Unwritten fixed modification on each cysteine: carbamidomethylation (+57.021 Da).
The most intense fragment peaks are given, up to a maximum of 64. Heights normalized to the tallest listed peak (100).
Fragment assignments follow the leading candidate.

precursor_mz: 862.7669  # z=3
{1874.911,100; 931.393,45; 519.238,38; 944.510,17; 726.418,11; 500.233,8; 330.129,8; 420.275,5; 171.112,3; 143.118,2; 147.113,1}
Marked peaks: 519.238 y4 | 931.393 y8 | 1874.911 y17 | 171.112 b2 +AV | 500.233 b5 +VDD | 143.118 a2 | 330.129 int(VDD)
Proposed sequence: AVVDDVLPPAILSHIDPEADPSCR (60%)
Measured neutral mass: 2585.279 Da

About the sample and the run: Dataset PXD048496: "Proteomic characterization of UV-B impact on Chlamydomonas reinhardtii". The sample analysed here came from Chlamydomonas reinhardtii. The study examines how UV-B exposure changes the proteome of the green alga Chlamydomonas reinhardtii, with attention to photoprotection and light-harvesting complex proteins. Cells were exposed to UV-B or kept under a UV-B-blocking filter, both under dim white light, for 16 h, in three biological replicates each. Experimental condition: material: cells, membrane-enriched pellet; treatment: control (UV-B blocked); time: 16 h; medium: High Salt Medium. Enzymatic digestion was performed using trypsin. Instrument for these spectra: Q Exactive HF.